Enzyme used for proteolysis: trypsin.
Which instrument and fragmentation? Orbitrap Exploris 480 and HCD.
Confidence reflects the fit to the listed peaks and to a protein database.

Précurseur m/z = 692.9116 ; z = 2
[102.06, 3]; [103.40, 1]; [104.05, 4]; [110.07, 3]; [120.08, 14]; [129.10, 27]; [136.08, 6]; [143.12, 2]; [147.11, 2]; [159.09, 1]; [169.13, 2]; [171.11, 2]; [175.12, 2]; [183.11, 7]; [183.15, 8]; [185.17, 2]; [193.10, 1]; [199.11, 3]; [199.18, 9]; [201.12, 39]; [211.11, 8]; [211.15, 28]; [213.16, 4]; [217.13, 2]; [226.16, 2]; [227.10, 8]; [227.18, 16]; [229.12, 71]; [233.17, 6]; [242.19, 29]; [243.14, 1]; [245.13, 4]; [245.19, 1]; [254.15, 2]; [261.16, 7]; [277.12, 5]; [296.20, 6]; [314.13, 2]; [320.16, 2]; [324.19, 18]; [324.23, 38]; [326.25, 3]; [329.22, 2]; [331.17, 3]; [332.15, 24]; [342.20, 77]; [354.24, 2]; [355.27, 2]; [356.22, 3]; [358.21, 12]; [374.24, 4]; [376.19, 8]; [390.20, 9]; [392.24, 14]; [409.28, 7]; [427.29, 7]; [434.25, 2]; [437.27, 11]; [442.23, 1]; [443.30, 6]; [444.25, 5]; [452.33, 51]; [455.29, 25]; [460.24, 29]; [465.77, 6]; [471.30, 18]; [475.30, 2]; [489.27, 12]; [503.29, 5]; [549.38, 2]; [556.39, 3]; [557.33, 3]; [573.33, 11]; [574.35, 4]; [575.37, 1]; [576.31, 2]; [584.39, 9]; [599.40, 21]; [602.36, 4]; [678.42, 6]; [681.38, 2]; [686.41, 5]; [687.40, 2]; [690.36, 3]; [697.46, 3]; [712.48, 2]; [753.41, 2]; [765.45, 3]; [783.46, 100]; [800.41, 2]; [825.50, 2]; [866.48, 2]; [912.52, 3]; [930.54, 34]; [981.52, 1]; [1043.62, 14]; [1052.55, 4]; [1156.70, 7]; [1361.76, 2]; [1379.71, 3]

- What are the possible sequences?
  EVILFPLLKPES (confidence 0.99)

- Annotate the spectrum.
  332.15 y3 +PES, 460.24 y4 +K, 573.33 y5 +L, 686.41 y6 +L, 783.46 y7 +P, 392.24 y7^2, 930.54 y8 +F, 465.77 y8^2, 1043.62 y9 +L, 1156.70 y10 +I, 229.12 b2 +EV, 342.20 b3 +I, 455.29 b4 +L, 602.36 b5 +F, 314.13 y3-H2O, 442.23 y4-H2O, 765.45 y7-H2O, 912.52 y8-H2O, 211.11 b2-H2O, 324.19 b3-H2O, 437.27 b4-H2O, 102.06 a1, 201.12 a2, 427.29 a4, 183.15 PL-CO internal, 185.17 VI-CO internal, 199.11 PE-CO internal, 199.18 IL-CO internal, 211.15 PL internal, 213.16 VI internal, 217.13 FP-CO internal, 226.16 KP internal, 227.10 PE internal, 227.18 IL internal, 233.17 LF-CO internal, 242.19 LK internal, 245.13 FP internal, 261.16 LF internal, 324.23 PLL internal, 326.25 VIL internal, 355.27 LLK internal, 358.21 LFP internal, 374.24 ILF internal, 452.33 PLLK internal, 471.30 ILFP internal, 549.38 PLLKP internal, 678.42 PLLKPE internal, 120.08 immonium F

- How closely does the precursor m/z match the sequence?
  The deviation from the calculated m/z of 692.9080 is +5.3 ppm.

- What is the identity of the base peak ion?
  Identity of m/z 783.46: y7 - the last 7 residues (PLLKPES), charge 1+.